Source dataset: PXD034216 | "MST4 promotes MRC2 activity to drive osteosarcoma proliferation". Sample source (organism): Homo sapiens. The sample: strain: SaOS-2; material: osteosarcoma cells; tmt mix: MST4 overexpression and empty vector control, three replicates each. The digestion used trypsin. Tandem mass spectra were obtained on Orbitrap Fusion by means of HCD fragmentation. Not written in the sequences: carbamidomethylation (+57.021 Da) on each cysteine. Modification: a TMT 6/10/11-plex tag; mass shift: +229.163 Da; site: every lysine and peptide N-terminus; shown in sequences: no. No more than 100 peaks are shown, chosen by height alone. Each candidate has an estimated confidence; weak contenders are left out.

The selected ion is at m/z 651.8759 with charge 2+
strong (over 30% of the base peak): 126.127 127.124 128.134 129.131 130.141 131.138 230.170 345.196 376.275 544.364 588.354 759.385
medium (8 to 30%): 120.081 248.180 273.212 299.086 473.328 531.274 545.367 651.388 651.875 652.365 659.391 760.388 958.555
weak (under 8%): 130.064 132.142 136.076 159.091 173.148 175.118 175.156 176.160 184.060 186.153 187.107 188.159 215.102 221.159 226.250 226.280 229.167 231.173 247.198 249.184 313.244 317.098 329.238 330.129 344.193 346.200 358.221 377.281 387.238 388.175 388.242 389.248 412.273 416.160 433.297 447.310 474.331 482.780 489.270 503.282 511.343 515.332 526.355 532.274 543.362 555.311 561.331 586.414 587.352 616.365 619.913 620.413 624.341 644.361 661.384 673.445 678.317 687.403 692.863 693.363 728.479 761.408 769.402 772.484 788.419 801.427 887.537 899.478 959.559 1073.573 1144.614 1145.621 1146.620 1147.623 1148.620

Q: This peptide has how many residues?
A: Length: 7 residues.

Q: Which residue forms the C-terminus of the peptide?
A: K, lysine.

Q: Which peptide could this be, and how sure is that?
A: N[+0.9840]WLDPAK, probability 99%

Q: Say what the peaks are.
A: 126.127 (reporter ion), 127.124 (reporter ion), 128.134 (reporter ion), 129.131 (reporter ion), 130.141 (reporter ion), 131.138 (reporter ion), 132.142 (reporter ion M+1), 159.091 (imm W), 230.170 (intact tag), 231.173 (intact tag M+1), 345.196 (b1), 346.200 (b1 M+1), 376.275 (y1), 377.281 (y1 M+1), 447.310 (y2), 503.282 (a2), 526.355 (y3-H2O), 531.274 (b2), 532.274 (b2 M+1), 544.364 (y3), 545.367 (y3 M+1), 616.365 (a3), 644.361 (b3), 651.875 (prec++), 659.391 (y4), 759.385 (b4), 760.388 (b4 M+1), 958.555 (y6), 959.559 (y6 M+1)